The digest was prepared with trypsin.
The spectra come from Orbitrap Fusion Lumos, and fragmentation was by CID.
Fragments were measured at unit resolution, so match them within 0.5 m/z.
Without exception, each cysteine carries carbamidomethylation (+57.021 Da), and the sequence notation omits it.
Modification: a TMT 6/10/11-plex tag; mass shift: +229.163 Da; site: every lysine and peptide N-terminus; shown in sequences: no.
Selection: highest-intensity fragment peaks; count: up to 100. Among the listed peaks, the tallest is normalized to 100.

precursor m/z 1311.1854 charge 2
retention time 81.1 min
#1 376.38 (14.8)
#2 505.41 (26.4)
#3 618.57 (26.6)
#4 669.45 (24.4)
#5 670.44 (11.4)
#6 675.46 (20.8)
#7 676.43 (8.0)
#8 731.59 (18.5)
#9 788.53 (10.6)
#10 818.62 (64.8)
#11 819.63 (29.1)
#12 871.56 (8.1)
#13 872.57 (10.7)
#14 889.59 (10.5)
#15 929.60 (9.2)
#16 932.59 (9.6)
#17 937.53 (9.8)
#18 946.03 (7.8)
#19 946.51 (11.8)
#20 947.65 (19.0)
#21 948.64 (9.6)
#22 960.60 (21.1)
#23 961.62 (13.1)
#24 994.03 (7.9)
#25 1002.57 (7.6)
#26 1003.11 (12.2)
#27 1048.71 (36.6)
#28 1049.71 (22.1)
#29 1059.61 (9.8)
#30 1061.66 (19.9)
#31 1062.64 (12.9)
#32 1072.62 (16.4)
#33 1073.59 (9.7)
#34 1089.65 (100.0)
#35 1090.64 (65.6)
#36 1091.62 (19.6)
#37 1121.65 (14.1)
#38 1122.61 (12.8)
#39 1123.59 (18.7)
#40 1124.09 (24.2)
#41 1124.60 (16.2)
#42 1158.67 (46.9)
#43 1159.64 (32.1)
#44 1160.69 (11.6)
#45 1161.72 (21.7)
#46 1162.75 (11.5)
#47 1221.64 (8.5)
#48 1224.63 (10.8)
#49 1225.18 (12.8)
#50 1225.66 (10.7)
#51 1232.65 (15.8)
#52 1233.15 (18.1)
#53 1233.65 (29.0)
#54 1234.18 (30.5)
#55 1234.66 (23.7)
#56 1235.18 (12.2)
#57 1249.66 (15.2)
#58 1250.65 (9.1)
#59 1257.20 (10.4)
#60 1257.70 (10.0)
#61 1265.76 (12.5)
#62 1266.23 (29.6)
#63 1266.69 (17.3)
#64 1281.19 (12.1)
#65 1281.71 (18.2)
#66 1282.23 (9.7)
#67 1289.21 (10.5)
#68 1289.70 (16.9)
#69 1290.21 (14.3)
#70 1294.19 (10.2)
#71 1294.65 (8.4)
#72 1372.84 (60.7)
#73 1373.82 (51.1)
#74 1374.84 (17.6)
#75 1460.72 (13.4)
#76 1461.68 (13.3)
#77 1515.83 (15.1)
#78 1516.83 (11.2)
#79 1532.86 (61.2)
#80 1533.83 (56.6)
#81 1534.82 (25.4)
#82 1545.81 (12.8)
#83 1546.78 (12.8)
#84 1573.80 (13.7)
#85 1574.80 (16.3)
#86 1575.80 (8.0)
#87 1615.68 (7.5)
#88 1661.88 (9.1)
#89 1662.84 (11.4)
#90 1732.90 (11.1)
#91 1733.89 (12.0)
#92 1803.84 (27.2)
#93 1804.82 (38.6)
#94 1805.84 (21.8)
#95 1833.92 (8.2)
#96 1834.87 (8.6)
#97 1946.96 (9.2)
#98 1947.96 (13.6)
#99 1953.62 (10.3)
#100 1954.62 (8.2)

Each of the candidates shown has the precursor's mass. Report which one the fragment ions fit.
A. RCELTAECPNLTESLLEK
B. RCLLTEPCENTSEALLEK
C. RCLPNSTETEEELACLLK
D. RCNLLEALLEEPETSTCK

Candidate A: RCELTAECPNLTESLLEK. b and y ions matched in the spectrum: 26 for A, 8 for B, 4 for C and 2 for D.

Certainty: near certain
Ion assignments:
* 376.38 = y1 +K
* 505.41 = y2 +E
* 618.57 = y3 +L
* 731.59 = y4 +L
* 818.62 = y5 +S
* 947.65 = y6 +E
* 1048.71 = y7 +T
* 1161.72 = y8 +L
* 1372.84 = y10 +PN
* 1532.86 = y11 +C
* 1661.88 = y12 +E
* 1732.90 = y13 +A
* 1833.92 = y14 +T
* 1946.96 = y15 +L
* 675.46 = b3 +RCE
* 788.53 = b4 +L
* 889.59 = b5 +T
* 960.60 = b6 +A
* 1089.65 = b7 +E
* 1249.66 = b8 +C
* 1460.72 = b10 +PN
* 1573.80 = b11 +L
* 1803.84 = b13 +TE
* 946.03 = b14²⁺ +S
* 1002.57 = b15²⁺ +L
* 929.60 = y6-H2O
* 1515.83 = y11-NH3
* 871.56 = b5-H2O
* 872.57 = b5-NH3
* 1072.62 = b7-NH3
* 1232.65 = b8-NH3
* 932.59 = a6
* 1061.66 = a7
* 1221.64 = a8
* 1545.81 = a11
* 676.43 = b3 isotope
* 819.63 = y5 isotope
* 948.64 = y6 isotope
* 961.62 = b6 isotope
* 1049.71 = y7 isotope
* 1073.59 = b7-NH3 isotope
* 1090.64 = b7 isotope
* 1162.75 = y8 isotope
* 1250.65 = b8 isotope
* 1373.82 = y10 isotope
* 1461.68 = b10 isotope
* 1516.83 = y11-NH3 isotope
* 1533.83 = y11 isotope
* 1574.80 = b11 isotope
* 1662.84 = y12 isotope
* 1733.89 = y13 isotope
* 1834.87 = y14 isotope
* 1947.96 = y15 isotope